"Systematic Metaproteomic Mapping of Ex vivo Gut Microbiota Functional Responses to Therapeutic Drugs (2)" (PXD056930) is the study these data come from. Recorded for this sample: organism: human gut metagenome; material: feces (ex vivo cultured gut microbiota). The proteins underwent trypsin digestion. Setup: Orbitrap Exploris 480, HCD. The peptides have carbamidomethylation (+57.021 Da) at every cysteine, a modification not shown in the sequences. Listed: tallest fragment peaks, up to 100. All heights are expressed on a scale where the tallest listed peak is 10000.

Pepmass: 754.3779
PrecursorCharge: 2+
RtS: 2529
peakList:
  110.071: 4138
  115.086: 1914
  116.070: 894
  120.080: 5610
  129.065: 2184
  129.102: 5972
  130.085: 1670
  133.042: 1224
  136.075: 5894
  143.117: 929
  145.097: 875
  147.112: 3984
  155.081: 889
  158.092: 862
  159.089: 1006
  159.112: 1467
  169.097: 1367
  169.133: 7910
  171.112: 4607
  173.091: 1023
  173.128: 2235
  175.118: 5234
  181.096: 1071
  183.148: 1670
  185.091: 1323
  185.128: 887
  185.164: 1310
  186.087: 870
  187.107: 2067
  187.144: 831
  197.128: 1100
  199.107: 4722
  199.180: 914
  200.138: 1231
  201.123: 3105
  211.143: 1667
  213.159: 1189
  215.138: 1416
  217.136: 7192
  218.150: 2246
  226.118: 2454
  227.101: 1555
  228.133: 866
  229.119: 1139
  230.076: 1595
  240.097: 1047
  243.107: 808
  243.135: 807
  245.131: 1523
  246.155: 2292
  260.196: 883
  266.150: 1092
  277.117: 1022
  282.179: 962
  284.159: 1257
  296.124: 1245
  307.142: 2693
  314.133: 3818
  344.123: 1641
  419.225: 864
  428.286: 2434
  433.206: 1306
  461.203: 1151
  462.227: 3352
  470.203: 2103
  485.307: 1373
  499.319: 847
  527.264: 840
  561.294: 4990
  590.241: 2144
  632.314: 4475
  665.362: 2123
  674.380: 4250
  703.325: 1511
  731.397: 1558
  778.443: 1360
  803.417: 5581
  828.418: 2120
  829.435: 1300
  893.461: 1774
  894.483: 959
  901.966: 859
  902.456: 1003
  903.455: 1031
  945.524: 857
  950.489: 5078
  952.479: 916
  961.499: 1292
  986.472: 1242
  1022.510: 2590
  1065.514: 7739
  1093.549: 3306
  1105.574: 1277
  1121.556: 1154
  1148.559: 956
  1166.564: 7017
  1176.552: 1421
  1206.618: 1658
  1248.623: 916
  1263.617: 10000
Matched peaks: {"immonium F": 120.08, "y1-NH3": 158.09, "y1": 175.12, "a2": 217.14, "b2": 245.13, "y2": 246.16, "PTD-H2O internal": 296.12, "PTD internal": 314.13, "PTDF internal": 461.20, "y4": 462.23, "y5": 561.29, "PTDFE internal": 590.24, "y11^2": 632.31, "y6": 674.38, "PTDFEL internal": 703.33, "y7": 803.42, "y8": 950.49, "y9": 1065.51, "y10-H2O": 1148.56, "y10": 1166.56, "y11": 1263.62}
Top hit: LMPTDFELVSEAR - near certain, 99%
Chemical formula: C66H106N16O22S; Calculated mass: 1506.7388 Da; Intensity explained: 38%; Bond coverage: 10 of 12; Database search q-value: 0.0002; Neutral mass: 1506.741 Da; Order taken from the database: L1-M2, S10-E11